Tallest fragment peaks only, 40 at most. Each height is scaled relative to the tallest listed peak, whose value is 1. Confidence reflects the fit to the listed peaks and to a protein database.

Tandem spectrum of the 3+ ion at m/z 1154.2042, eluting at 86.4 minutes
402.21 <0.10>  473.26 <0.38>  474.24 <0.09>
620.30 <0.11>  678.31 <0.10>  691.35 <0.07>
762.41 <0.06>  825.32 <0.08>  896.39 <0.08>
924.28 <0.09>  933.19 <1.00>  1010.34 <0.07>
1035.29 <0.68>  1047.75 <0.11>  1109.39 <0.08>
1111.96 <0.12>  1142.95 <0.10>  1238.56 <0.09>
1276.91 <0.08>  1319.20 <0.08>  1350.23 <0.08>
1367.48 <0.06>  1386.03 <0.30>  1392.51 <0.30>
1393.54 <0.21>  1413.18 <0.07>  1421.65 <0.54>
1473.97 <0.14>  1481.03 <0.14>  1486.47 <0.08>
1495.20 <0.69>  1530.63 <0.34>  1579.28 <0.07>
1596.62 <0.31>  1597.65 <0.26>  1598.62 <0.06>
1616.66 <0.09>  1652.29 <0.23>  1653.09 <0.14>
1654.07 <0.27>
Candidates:
#1 (tmt)-GDLYFANVEENDSRNDYC(cam)C(cam)FAAFPK(tmt) (99%)
Theoretical neutral mass: 3459.5906 Da
Error: +0.1 ppm
Explained intensity: 67%
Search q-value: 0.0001
From protein: Neural cell adhesion molecule L1-like protein (Chl1, P70232)
Species: Mus musculus
Neutral mass: 3459.591 Da
Assigned peaks:
402.21 <0.10>[b2]  473.26 <0.38>[y2]  474.24 <0.09>[y2 iso1]
620.30 <0.11>[y3]  678.31 <0.10>[b4]  691.35 <0.07>[y4]
762.41 <0.06>[y5]  825.32 <0.08>[b5]  896.39 <0.08>[b6]
924.28 <0.09>[?]  933.19 <1.00>[y13^2]  1010.34 <0.07>[b7]
1035.29 <0.68>[b16^2]  1047.75 <0.11>[y15^2]  1109.39 <0.08>[b8]
1111.96 <0.12>[y16^2]  1142.95 <0.10>[?]  1238.56 <0.09>[b9]
1276.91 <0.08>[b19^2]  1319.20 <0.08>[?]  1350.23 <0.08>[b20^2]
1367.48 <0.06>[b10]  1386.03 <0.30>[b21^2]  1392.51 <0.30>[y9]
1393.54 <0.21>[y9 iso1]  1413.18 <0.07>[?]  1421.65 <0.54>[?]
1473.97 <0.14>[y22^2]  1481.03 <0.14>[?]  1486.47 <0.08>[?]
1495.20 <0.69>[?]  1530.63 <0.34>[y23^2]  1579.28 <0.07>[?]
1596.62 <0.31>[b12]  1597.65 <0.26>[b12 iso1]  1598.62 <0.06>[?]
1616.66 <0.09>[?]  1652.29 <0.23>[?]  1653.09 <0.14>[?]
1654.07 <0.27>[?]

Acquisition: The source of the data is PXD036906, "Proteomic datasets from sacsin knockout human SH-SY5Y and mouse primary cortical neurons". This sample is of Mus musculus origin. Proteolytic enzyme: trypsin. Fragmentation type: CID. Fragment m/z values are accurate only to about 0.5.